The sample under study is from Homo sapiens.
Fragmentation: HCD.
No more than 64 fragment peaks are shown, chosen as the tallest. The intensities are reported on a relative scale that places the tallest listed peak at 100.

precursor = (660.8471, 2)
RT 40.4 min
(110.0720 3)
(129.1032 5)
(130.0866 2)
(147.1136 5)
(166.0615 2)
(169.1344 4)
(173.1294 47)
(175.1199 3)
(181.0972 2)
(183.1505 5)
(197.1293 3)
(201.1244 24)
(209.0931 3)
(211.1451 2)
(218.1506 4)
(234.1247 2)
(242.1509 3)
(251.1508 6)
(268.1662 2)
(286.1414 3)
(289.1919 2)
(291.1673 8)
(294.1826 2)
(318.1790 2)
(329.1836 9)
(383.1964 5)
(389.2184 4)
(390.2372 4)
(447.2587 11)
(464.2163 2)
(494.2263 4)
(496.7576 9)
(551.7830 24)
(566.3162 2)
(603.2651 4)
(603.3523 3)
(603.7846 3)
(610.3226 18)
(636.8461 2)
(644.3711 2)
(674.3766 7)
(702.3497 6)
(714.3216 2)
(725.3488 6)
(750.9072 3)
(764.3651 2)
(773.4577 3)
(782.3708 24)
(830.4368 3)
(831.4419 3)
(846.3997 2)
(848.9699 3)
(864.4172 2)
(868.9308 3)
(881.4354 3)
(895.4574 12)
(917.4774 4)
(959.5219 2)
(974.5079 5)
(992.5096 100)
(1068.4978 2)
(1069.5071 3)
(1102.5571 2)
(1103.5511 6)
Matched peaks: y1 147.1136 | y3 291.1673 | y4 390.2372 | y5 447.2587 | y6 610.3226 | y7 725.3488 | y8 782.3708 | y9 895.4574 | y10 992.5096 | y10++ 496.7576 | b2 201.1244 | b3 329.1836 | y1-H2O 129.1032 | y1-NH3 130.0866 | y8-H2O 764.3651 | y10-H2O 974.5079 | y11-H2O 1102.5571 | y11-NH3 1103.5511 | y11-H2O++ 551.7830 | a2 173.1294 | internal PL-CO 183.1505 | internal PL 211.1451 | internal LQ 242.1509 | internal PLG 268.1662 | internal LGD 286.1414 | internal PLGD 383.1964
Best hit: SLQPLGDYGVGSK (0.99)
PTMs: none | Protein: C-Jun-amino-terminal kinase-interacting protein 3 (MAPK8IP3, Q9UPT6) | Protein positions: 291-303 | Protein's organism: Homo sapiens | Observed mass: 1319.680 Da | Residues the ladder does not order: S1-L2, G11-S12